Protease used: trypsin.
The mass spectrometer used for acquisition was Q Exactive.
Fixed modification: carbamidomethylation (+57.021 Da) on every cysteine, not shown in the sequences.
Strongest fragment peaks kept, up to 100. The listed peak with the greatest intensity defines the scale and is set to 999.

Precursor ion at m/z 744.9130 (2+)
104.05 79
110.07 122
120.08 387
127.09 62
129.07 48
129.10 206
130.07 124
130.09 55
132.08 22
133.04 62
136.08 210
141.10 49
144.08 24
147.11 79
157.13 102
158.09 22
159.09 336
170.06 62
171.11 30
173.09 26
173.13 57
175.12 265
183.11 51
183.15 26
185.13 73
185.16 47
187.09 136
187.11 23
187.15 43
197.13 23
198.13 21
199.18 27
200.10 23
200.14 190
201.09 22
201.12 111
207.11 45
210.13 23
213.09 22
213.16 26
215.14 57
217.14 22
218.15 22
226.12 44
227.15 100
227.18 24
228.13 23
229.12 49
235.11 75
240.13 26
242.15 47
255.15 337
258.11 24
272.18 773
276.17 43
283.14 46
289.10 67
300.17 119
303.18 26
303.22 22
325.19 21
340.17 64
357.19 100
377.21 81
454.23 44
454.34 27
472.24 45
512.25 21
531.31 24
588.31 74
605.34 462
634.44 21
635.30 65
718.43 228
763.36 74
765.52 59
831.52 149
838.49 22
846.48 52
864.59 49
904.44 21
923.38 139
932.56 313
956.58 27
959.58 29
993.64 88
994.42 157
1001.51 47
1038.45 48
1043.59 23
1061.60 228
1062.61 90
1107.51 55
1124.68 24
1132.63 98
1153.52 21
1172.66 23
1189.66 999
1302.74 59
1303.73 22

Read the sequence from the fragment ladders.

A neutral mass of 1487.811 Da follows from the precursor at m/z 744.9130 with charge 2+.

The y-ion series, read from the C-terminus, with a start of 19.018 (water plus a proton):
y1 175.12: +156.10 = R
y 605.34: +430.22 = a gap of unknown composition
y 718.43: +113.09 = L/I
y 831.52: +113.09 = L/I
y 932.56: +101.04 = T
y 1061.60: +129.04 = E
y 1132.63: +71.03 = A
y 1189.66: +57.03 = G
y 1302.74: +113.08 = L/I
Step from the last y ion to MH+: 186.08 = W

b series, N-terminal residue first, counted from a proton (1.007):
b2 300.17: +299.16 = maybe L/I + W; order not shown
b3 357.19: +57.02 = G

Sequence with mass gaps: WLGAETLL<gap 430.22>R. Each L may be isoleucine.

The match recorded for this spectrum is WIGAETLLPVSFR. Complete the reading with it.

The gap of 430.22 is PVSF, calculated 430.222.
The whole peptide comes to 1487.814 Da, against 1487.811 measured.

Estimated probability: 0.99
Fragment matches:
m/z 120.08: immonium F
m/z 129.07: int. GA
m/z 158.09: y(1)-NH3
m/z 159.09: immonium W
m/z 171.11: int. IG
m/z 173.09: int. AE-CO
m/z 175.12: y(1)
m/z 187.11: int. VS
m/z 187.15: int. TL-CO
m/z 197.13: int. PV
m/z 199.18: int. LL-CO
m/z 201.09: int. AE
m/z 207.11: int. SF-CO
m/z 215.14: int. TL
m/z 227.18: int. LL
m/z 235.11: int. SF
m/z 242.15: int. IGA
m/z 258.11: int. GAE
m/z 272.18: a(2)
m/z 300.17: b(2)
m/z 357.19: b(3)
m/z 588.31: y(5)-NH3
m/z 605.34: y(5)
m/z 718.43: y(6)
m/z 831.52: y(7)
m/z 932.56: y(8)
m/z 1043.59: y(9)-H2O
m/z 1061.60: y(9)
m/z 1132.63: y(10)
m/z 1189.66: y(11)
m/z 1302.74: y(12)